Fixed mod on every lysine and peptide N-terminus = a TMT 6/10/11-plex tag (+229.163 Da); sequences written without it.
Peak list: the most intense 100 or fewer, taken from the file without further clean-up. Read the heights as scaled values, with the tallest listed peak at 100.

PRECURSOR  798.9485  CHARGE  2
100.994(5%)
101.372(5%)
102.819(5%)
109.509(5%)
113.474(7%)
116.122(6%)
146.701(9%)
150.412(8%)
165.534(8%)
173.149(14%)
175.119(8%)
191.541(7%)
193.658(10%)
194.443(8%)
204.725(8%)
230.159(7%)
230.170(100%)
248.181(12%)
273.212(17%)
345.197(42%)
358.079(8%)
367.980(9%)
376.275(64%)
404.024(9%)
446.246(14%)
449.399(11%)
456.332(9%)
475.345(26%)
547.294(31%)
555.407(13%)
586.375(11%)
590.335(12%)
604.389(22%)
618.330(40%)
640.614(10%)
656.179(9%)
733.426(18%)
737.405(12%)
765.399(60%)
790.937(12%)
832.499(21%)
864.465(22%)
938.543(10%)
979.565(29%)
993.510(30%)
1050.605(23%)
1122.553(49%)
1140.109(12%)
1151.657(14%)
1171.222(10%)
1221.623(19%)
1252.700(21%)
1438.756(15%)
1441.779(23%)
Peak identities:
376.275: y1
475.345: y2
604.389: y3
733.426: y4
832.499: y5
979.565: y6
1050.605: y7
1151.657: y8
1252.700: y9
345.197: b1
446.246: b2
547.294: b3
618.330: b4
765.399: b5
864.465: b6
993.510: b7
1122.553: b8
1221.623: b9
586.375: y3-H2O
590.335: a4
737.405: a5
230.170: tag ion
Putative peptide: DTTAFVEEVK (99%)
Modifications: only the fixed ones | Chemical formula: C66[13C]8H119N13[15N]2O23 | Share of listed intensity explained: 69% | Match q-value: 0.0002 | Organism: Canis lupus | Precursor neutral mass: 1595.882 Da

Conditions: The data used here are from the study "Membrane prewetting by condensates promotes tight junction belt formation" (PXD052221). The analysed material came from Canis lupus familiaris. Sample conditions: strain: MDCK-II. Enzyme: trypsin. Data acquired on Orbitrap Fusion Lumos.